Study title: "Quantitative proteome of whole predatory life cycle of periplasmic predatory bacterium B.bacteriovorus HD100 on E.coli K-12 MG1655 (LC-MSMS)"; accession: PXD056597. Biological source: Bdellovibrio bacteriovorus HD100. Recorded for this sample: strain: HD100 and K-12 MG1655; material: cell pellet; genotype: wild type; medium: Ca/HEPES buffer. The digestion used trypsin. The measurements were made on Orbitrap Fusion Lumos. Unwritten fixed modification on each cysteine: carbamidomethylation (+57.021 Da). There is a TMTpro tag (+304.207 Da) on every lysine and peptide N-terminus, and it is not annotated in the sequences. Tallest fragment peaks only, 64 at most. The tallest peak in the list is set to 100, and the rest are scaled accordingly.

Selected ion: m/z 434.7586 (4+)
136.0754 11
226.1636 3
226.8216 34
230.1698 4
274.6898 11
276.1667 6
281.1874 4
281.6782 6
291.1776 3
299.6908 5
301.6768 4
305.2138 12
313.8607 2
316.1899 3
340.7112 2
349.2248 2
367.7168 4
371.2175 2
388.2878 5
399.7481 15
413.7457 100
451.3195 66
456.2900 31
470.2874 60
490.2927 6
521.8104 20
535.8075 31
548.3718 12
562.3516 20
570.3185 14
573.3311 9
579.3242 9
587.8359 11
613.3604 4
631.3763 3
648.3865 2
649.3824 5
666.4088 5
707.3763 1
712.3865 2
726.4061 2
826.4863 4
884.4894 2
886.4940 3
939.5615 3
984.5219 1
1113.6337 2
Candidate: HRVELMSQK, probability 0.99
Elemental formula: C63[13C]14H132N18[15N]4O20S
Theoretical neutral mass: 1735.0060 Da
Error: -0.4 ppm
Share of listed intensity explained: 63%
Bonds covered: 7 of 8
Stretches of unproven order: H1-R2
Ions assigned:
b4++ 413.7457
y1+ 451.3195
b5++ 470.2874
b6++ 535.8075
y2-NH3+ 562.3516
b7-H2O++ 570.3185
cleaved tag 305.2138
b7++ 579.3242
y2-NH3++ 281.6782
b4+++ 276.1667
y3+ 666.4088
b2++ 299.6908
y3-NH3+ 649.3824
b4+ 826.4863
b2-NH3++ 291.1776
b5+ 939.5615
y1++ 226.1636
b5+++ 313.8607
b3-NH3++ 340.7112
b3++ 349.2248